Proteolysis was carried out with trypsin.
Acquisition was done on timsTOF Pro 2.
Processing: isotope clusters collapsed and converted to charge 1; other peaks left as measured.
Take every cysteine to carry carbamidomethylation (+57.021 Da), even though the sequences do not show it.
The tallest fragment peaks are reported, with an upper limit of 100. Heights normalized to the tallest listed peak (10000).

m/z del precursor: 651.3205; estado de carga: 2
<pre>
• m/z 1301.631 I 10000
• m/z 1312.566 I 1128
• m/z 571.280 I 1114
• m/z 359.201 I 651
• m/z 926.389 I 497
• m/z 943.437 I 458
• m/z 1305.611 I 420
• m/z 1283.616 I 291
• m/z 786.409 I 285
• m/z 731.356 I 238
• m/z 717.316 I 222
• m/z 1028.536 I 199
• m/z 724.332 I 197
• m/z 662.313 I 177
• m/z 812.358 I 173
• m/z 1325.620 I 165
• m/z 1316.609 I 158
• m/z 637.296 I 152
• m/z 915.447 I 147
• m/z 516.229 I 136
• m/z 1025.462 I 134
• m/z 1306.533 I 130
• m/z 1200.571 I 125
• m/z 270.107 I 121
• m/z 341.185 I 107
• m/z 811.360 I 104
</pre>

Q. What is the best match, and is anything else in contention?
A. {"TGDLESKPDPSR": "99%"}

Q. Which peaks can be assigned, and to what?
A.
341.185 y6-H2O(2+)
359.201 y3
516.229 b5
571.280 y5
731.356 b7
786.409 y7
915.447 y8
943.437 b9
1028.536 y9
1200.571 y11
1301.631 precursor

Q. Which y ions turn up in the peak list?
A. y3, y5, y7, y8, y9 and y11.

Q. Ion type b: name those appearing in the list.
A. b5, b7 and b9.

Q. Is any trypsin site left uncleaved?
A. None were missed.

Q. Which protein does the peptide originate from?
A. Microtubule cross-linking factor 2 (Mtcl2, E1U8D0), residues 788 to 799.